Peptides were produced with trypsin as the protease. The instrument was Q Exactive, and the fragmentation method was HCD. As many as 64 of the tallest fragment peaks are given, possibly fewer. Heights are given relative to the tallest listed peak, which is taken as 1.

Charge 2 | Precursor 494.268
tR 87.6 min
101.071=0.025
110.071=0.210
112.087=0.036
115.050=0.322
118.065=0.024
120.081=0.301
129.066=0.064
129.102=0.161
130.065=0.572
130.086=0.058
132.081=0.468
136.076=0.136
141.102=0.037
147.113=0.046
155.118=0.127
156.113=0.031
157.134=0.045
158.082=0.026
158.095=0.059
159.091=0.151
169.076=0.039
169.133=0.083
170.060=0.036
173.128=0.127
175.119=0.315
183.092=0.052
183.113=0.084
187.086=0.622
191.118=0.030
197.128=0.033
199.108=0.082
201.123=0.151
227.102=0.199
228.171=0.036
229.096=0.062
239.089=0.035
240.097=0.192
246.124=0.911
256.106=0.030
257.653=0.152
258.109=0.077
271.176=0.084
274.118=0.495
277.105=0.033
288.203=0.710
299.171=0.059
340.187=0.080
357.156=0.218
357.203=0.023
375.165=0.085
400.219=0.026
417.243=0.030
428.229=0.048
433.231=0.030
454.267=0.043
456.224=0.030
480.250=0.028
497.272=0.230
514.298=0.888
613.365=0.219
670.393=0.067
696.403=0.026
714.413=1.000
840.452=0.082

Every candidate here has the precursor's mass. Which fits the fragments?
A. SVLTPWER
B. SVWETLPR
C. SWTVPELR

Pick C, SWTVPELR.

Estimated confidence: very strong, 99%
Fragment ions:
m/z 714.41: y6
m/z 246.12: a2
m/z 514.30: y4
m/z 288.20: y2
m/z 274.12: b2
m/z 175.12: y1
m/z 497.27: y4-17
m/z 613.37: y5
m/z 357.16: b3-18
m/z 227.10: int(PE)
m/z 257.65: y4(2+)
m/z 159.09: W immonium
m/z 201.12: int(TV)
m/z 173.13: int(TV-28)
m/z 375.17: b3
m/z 271.18: y2-17
m/z 183.11: int(TV-18)
m/z 169.13: int(VP-28)
m/z 199.11: int(PE-28)
m/z 340.19: int(PEL)
m/z 158.10: y1-17
m/z 112.09: R-17 immonium
m/z 197.13: int(VP)
m/z 256.11: b2-18
m/z 456.22: b4-18
m/z 417.24: y3
m/z 696.40: y6-18
m/z 400.22: y3-17